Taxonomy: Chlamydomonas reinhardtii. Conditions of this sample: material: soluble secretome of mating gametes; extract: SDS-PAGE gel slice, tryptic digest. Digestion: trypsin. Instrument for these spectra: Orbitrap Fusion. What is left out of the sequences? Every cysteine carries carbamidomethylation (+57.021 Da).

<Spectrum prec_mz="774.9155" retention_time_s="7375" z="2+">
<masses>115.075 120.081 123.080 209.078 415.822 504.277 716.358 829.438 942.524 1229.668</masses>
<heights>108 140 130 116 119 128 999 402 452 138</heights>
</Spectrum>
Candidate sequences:
#1 TAFSSLLIPDDLTR (90%)
Mods: none
Molecular formula: C69H113N17O23
Monoisotopic mass: 1547.8195 Da
Explained intensity: 83%
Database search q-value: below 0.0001
Species: Chlamydomonas reinhardtii
Precursor neutral mass: 1547.816 Da
Residues the ladder does not order: T1-F3, S4-L6, P9-D10, D11-R14
Interpreted peaks: 120.081 is immonium F, 504.277 is y4, 716.358 is y6, 829.438 is y7, 942.524 is y8, 1229.668 is y11